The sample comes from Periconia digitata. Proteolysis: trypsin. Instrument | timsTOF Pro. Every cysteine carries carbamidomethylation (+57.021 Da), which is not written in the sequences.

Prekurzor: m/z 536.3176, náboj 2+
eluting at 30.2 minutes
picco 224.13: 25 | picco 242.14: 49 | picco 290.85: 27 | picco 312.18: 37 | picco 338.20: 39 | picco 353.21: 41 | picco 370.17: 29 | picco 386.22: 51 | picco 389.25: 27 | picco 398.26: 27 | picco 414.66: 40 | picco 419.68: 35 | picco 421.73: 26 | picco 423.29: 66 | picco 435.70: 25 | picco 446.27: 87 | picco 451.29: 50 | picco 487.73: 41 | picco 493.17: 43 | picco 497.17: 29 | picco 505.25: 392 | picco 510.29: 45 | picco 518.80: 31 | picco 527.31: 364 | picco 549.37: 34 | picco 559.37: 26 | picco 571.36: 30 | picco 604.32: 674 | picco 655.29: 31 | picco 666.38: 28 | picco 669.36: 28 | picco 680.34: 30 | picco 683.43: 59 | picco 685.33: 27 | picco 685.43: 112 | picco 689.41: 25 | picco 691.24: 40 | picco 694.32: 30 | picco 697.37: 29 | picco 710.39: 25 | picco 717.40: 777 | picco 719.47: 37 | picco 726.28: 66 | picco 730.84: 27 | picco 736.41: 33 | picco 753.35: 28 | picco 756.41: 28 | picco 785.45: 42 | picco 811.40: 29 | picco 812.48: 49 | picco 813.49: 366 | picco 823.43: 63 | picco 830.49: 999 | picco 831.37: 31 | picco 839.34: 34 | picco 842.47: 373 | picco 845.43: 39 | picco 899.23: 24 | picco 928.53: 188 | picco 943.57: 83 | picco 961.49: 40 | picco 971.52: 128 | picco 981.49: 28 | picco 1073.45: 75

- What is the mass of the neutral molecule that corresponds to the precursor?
  It is 1070.621 Da, since (m/z − 1.00728) × 2 gives that value.

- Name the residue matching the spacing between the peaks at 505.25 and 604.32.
  Gap: 99.07 | Match: valine (V) | Residue mass: 99.07

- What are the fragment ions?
  y(4) = 505.25; y(5) = 604.32; y(6) = 717.40; y(7) = 830.49; y(8) = 943.57; b(3)-NH3 = 338.20; b(4)-NH3 = 451.29; b(5)-H2O = 549.37; b(7)-H2O = 719.47; prec-H2O++ = 527.31

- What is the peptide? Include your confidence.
  QLIIVGICR, very strong, 99%

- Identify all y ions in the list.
  y4, y5, y6, y7 and y8.

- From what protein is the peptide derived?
  Major facilitator superfamily (MFS) profile domain-containing protein (PDIGIT_LOCUS2994, A0A9W4U4Z9), residues 16 to 24.

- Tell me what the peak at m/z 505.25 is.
  The peak at m/z 505.25 is y(4): the last 4 residues (GICR), charge 1+.

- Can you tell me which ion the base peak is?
  That peak, m/z 830.49, is y(7): the last 7 residues (IIVGICR), charge 1+.